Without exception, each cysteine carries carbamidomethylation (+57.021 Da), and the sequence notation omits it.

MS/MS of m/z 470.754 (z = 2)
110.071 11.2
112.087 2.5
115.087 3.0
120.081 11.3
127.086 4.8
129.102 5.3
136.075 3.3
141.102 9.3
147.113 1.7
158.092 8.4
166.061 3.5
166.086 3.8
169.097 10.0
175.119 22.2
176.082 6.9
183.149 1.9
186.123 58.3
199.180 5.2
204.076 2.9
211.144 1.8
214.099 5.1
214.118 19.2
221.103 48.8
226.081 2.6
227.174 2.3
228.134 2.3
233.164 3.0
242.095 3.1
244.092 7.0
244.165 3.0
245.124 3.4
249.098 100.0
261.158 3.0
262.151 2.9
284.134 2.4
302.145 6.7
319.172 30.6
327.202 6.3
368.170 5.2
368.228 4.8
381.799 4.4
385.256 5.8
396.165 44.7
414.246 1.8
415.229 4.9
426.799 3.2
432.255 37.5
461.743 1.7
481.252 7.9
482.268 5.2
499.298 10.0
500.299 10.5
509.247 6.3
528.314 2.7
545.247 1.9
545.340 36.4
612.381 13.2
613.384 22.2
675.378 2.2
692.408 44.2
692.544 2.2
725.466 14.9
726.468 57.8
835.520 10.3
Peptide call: [-17.0265]-QHFLLGSR
Assignment confidence: secure, 99%
Elemental formula: C43H65N13O11
Theoretical neutral mass: 939.4927 Da
Intensity explained: 58%
Bonds covered: 6 of 7
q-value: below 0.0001
Stretches of unproven order: Q1-H2
Peak labels:
immonium H 110.071
immonium R-NH3 112.087
immonium F 120.081
y1-NH3 158.092
y1 175.119
LL-CO internal 199.180
a2 221.103
LL internal 227.174
FL-CO internal 233.164
y2-NH3 245.124
b2 249.098
FL internal 261.158
y2 262.151
y3-NH3 302.145
y3 319.172
a3 368.170
b3 396.165
y4-H2O 414.246
y4-NH3 415.229
y4 432.255
parent-H2O^2+ 461.743
a4 481.252
b4 509.247
y5-NH3 528.314
y5 545.340
y6-NH3 675.378
y6 692.408

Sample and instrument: Digestion enzyme: trypsin. The spectra come from Q Exactive, and fragmentation was by HCD.